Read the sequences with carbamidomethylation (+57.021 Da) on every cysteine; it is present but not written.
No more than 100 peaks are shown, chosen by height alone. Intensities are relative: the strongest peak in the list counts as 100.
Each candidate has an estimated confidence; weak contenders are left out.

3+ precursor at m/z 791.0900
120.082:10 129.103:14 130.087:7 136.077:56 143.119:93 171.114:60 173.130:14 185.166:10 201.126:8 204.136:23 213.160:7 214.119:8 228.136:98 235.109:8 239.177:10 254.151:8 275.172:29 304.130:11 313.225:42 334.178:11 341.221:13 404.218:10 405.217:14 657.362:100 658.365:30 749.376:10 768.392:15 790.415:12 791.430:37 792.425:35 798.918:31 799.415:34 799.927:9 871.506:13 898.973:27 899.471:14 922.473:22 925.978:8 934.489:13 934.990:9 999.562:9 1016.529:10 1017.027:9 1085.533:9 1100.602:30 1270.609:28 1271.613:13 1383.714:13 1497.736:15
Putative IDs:
1. AVGLYASIVNINAYHQPGVEAGK (99%)
Calculated mass: 2370.2332 Da
Precursor error: +6.3 ppm
Share of listed intensity explained: 83%
Neutral mass: 2370.248 Da
Order not fixed by the main ion series: A1-V2, S7-I8, N12-A13, H15-Q16, P17-V19, G22-K23
What each peak is: 129.10 = y1-H2O | 130.09 = y1-NH3 | 136.08 = imm Y | 143.12 = a2 | 171.11 = b2 | 173.13 = int SI-CO | 185.17 = int IV-CO | 201.13 = int SI | 204.14 = y2 | 213.16 = int IV | 214.12 = int VN | 228.14 = b3 | 235.11 = int YA | 254.15 = int PGV | 275.17 = y3 | 313.23 = a4 | 334.18 = int GLY | 341.22 = b4 | 404.22 = y4 | 405.22 = int GLYA | 657.36 = y7 | 658.37 = y7 13C | 749.38 = y14++ | 768.39 = y8-NH3 | 798.92 = y15++ | 799.42 = y15++ 13C | 898.97 = y17++ | 899.47 = y17++ 13C | 922.47 = y9 | 925.98 = b18-H2O++ | 934.49 = y18++ | 934.99 = y18++ 13C | 1085.53 = y10 | 1270.61 = y12 | 1271.61 = y12 13C | 1383.71 = y13 | 1497.74 = y14

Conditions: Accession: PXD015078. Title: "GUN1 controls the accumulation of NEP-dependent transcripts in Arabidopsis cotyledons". Material from Arabidopsis thaliana was analysed. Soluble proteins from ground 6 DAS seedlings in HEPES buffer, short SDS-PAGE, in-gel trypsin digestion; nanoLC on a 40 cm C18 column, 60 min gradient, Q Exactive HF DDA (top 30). Sample details: strain: Col-0; genotype: wild type; material: seedlings (cotyledons); treatment: lincomycin; time: 6 days after sowing; extract: soluble protein fraction. The enzyme used for digestion was trypsin.